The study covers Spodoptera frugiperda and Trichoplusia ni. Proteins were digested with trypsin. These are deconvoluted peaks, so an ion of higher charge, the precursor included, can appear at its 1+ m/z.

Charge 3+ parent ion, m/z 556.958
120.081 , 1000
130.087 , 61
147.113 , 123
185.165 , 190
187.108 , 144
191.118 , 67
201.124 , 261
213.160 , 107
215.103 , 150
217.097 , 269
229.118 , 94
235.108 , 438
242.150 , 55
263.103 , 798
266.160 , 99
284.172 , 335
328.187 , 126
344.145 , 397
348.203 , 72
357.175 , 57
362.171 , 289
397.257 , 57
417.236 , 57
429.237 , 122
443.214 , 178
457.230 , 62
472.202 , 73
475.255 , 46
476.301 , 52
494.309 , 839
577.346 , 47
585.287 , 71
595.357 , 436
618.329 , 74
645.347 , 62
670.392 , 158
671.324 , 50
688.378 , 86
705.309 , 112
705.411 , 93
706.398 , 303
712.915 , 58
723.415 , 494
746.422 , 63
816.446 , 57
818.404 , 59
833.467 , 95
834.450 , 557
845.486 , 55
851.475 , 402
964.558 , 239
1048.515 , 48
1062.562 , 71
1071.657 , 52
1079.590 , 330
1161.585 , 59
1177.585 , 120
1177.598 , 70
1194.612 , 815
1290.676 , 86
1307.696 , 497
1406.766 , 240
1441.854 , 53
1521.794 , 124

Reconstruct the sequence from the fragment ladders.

Since the precursor at m/z 556.958 has charge 3+, its neutral mass is 1667.852 Da.

y series, read from the C-terminus, starting from water plus a proton (19.018):
y1 147.113: +128.095 = K
y2 284.172: +137.059 = H
y3 397.257: +113.085 = L/I
y4 494.309: +97.052 = P
y5 595.357: +101.048 = T
y6 723.415: +128.058 = Q
y7 851.475: +128.060 = Q
y8 964.558: +113.083 = L/I
y9 1079.590: +115.032 = D
y10 1194.612: +115.022 = D
y11 1307.696: +113.084 = L/I
y12 1406.766: +99.070 = V
y13 1521.794: +115.028 = D
Gap from the last y ion to MH+: 147.07 = F

The b-ion series, read from the N-terminus, with a start of 1.007 (one proton):
b2 263.103: +262.096 = a gap that could be D + F, or M + M
b3 362.171: +99.068 = V
b4 475.255: +113.084 = L/I
b6 705.309: +230.054 = tentatively D + D

Answer: the peptide is FDVLDDLQQTPLHK, with calculated mass 1667.852 Da. Telling L from I takes more than these masses.

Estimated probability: 99%
Interpreted peaks: y1 at 147.113 | y2 at 284.172 | y3 at 397.257 | y4 at 494.309 | y5 at 595.357 | y6 at 723.415 | y7 at 851.475 | y8 at 964.558 | y9 at 1079.590 | y10 at 1194.612 | y11 at 1307.696 | y12 at 1406.766 | y13 at 1521.794 | b2 at 263.103 | b3 at 362.171 | b4 at 475.255 | b6 at 705.309 | y1-NH3 at 130.087 | y2-H2O at 266.160 | y4-H2O at 476.301 | y5-H2O at 577.346 | y6-H2O at 705.411 | y7-H2O at 833.467 | y7-NH3 at 834.450 | y7-H2O^2+ at 417.236 | y9-NH3 at 1062.562 | y10-NH3 at 1177.585 | y11-NH3 at 1290.676 | y11-H2O^2+ at 645.347 | a2 at 235.108 | int VL-CO at 185.165 | int DV-CO at 187.108 | int LD-CO at 201.124 | int VL at 213.160 | int DV at 215.103 | int LD at 229.118 | int LQ at 242.150 | int DVL at 328.187 | int LDD at 344.145 | int PLH at 348.203 | int DLQ at 357.175 | int DVLD at 443.214 | int LDDL at 457.230 | int DDLQ at 472.202 | imm(F) at 120.081